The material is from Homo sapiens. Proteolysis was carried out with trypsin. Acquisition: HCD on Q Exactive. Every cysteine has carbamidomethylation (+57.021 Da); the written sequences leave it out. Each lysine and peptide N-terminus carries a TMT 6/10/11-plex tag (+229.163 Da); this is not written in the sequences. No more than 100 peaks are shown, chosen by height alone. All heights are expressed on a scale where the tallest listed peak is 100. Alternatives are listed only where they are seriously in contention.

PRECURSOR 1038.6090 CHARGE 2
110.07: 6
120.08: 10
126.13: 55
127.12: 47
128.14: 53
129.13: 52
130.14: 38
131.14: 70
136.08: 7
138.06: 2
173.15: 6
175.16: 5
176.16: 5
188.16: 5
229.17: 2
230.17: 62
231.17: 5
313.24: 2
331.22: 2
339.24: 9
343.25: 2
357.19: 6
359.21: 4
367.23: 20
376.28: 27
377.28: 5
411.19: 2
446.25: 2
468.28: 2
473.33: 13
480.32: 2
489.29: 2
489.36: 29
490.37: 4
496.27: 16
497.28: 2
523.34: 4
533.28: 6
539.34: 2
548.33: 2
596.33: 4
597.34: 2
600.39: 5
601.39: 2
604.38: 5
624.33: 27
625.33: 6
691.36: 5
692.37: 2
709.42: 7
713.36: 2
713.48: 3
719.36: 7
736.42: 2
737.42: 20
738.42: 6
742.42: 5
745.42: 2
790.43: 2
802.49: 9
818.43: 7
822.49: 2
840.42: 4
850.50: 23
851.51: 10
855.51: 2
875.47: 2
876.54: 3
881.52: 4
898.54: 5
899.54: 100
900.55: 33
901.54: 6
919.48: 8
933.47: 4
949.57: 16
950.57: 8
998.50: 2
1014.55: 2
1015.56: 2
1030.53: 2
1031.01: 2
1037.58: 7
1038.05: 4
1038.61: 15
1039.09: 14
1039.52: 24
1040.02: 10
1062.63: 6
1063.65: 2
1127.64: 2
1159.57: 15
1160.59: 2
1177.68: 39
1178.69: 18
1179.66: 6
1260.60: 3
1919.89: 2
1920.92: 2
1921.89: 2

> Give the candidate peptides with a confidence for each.
HEQILVLDPPTDLK
Confidence: firm
Could also be: n/a

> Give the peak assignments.
110.07 [imm(H)]; 126.13 [reporter]; 127.12 [reporter]; 128.14 [reporter]; 129.13 [reporter]; 130.14 [reporter]; 131.14 [reporter]; 230.17 [whole tag]; 231.17 [whole tag isotope]; 339.24 [a1]; 367.23 [b1]; 376.28 [y1]; 377.28 [y1 isotope]; 411.19 [internal-DPPT]; 468.28 [a2]; 489.36 [y2]; 490.37 [y2 isotope]; 496.27 [b2]; 497.28 [b2 isotope]; 596.33 [a3]; 597.34 [a3 isotope]; 604.38 [y3]; 624.33 [b3]; 625.33 [b3 isotope]; 709.42 [a4]; 737.42 [b4]; 738.42 [b4 isotope]; 802.49 [y5]; 850.50 [b5]; 851.51 [b5 isotope]; 899.54 [y6]; 900.55 [y6 isotope]; 949.57 [b6]; 950.57 [b6 isotope]; 1038.61 [parent++]; 1177.68 [b8]; 1178.69 [b8 isotope]

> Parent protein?
Vesicle-associated membrane protein-associated protein A (VAPA, Q9P0L0), residues 11 to 24.

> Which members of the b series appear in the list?
b1, b2, b3, b4, b5, b6 and b8.

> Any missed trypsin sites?
None were missed.

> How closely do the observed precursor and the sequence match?
The mass error is +0.1 ppm, as the calculated m/z is 1038.6089.